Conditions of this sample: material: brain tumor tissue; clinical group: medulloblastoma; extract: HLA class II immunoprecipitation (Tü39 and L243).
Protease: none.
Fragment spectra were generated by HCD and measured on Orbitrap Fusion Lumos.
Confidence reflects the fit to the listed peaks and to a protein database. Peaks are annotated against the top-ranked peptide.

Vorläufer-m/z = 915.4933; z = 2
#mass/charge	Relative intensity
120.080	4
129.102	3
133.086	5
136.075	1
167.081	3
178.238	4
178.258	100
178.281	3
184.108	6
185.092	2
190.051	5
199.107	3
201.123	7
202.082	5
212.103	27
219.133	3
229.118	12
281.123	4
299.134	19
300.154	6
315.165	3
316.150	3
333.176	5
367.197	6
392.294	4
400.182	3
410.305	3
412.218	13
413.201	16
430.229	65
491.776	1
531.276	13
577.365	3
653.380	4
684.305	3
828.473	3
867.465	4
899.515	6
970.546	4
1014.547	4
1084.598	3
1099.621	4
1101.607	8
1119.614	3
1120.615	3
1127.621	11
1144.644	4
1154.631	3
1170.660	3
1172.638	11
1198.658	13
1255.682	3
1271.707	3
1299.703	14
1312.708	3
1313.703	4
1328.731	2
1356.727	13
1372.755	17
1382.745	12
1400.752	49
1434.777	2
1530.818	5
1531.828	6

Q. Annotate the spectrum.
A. 219.133 y2 +SL, 333.176 y3 +N, 430.229 y4 +P, 531.276 y5 +T, 1119.614 y10, 1530.818 y14, 229.118 b2 +ID, 300.154 b3 +A, 867.465 b8, 1127.621 b10 +FL, 1198.658 b11 +A, 1299.703 b12 +T, 1400.752 b13 +T, 315.165 y3-H2O, 316.150 y3-NH3, 412.218 y4-H2O, 413.201 y4-NH3, 1101.607 y10-H2O, 1328.731 y12-H2O, 1382.745 b13-H2O, 201.123 a2, 1099.621 a10, 1170.660 a11, 1271.707 a12, 1372.755 a13, 167.081 int(PS-H2O), 184.108 int(PN-CO), 185.092 int(PS), 199.107 int(TP), 202.082 int(SN), 212.103 int(PN), 281.123 int(PSN-H2O), 299.134 int(PSN), 400.182 int(TPNS), 120.080 imm. F, 1120.615 y10 isotope, 1531.828 y14 isotope

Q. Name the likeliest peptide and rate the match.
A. IDAPSNLRFLATTPNSL, 99%

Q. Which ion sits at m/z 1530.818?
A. Peak m/z 1530.818 -> y14: the last 14 residues (PSNLRFLATTPNSL), charge 1+.

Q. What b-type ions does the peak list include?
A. b2, b3, b8, b10, b11, b12 and b13.

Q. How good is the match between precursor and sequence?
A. The calculated m/z comes out at 915.4914, for an error of +2.0 ppm.

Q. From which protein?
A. Fibronectin (FN1, P02751), residues 1994 to 2010.